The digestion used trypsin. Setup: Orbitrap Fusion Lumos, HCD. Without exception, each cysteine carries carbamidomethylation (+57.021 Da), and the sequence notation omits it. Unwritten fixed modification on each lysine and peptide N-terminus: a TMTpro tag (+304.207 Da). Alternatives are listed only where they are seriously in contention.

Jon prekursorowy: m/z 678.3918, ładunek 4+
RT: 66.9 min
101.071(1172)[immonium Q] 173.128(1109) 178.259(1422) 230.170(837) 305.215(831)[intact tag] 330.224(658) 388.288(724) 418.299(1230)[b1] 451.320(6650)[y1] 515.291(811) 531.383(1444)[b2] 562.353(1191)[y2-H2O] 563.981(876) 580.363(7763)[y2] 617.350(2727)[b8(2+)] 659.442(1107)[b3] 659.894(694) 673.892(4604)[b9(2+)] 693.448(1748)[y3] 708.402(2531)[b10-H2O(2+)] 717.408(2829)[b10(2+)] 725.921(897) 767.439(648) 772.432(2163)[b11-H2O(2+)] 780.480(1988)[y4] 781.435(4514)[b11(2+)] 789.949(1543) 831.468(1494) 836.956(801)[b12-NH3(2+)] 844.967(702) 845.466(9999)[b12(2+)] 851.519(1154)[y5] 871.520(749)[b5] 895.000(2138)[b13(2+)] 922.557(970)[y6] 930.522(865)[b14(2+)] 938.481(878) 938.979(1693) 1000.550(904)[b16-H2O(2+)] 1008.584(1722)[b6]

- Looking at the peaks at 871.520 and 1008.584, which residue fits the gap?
  The spacing of 137.064 matches histidine (H), whose residue mass is 137.059.

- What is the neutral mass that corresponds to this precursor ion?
  2709.538 Da [(m/z − 1.00728) × 4].

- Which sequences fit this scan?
  LIQPDHPQISQQVAASLEK (very high)

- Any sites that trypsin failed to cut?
  The peptide contains none.

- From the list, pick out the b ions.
  b1, b2, b3, b5, b6, b8, b9, b10, b11, b12, b13 and b14.

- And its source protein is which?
  Probable E3 ubiquitin-protein ligase HERC4 (Herc4, Q6PAV2), residues 470 to 488.

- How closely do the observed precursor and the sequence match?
  m/z (calc) = 678.3900; error = +2.6 ppm.